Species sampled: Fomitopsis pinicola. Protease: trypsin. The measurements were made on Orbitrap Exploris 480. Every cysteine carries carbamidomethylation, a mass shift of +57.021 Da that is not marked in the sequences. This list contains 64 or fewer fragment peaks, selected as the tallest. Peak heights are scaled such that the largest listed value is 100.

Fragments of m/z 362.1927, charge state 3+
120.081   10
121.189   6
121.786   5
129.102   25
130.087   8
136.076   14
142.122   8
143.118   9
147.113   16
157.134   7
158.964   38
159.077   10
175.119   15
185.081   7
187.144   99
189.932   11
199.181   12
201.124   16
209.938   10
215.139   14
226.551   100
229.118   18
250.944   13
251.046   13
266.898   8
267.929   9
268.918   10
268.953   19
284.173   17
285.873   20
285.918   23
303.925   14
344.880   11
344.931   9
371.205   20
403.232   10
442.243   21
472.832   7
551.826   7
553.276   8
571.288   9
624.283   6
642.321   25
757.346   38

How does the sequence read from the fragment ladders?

Taking the precursor at m/z 362.1927 with its charge of 3+, we get a neutral mass of 1083.556 Da.

Take water plus a proton (19.018) as the start and read the y series from the C-terminus:
y1 147.113: +128.095 = K
y2 284.173: +137.060 = H
y3 371.205: +87.032 = S
y4 442.243: +71.038 = A
y5 571.288: +129.045 = E
y6 642.321: +71.033 = A
y7 757.346: +115.025 = D
Difference between MH+ and the last y ion: 327.22 = an unread stretch

These singly charged ions give only part of the sequence: (327.22 Da)DAEASHK.

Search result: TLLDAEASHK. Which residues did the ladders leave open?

327.22 Da is TLL, whose residues add up to 327.216.
Calculated mass 1083.556 Da; observed 1083.556 Da.

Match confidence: almost certain, 99%
Fragment annotation:
- y1-H2O, 129.102
- y1-NH3, 130.087
- y1, 147.113
- a2, 187.144
- b2, 215.139
- y2, 284.173
- y3, 371.205
- y4, 442.243
- y5-H2O, 553.276
- y5, 571.288
- y6, 642.321
- y7, 757.346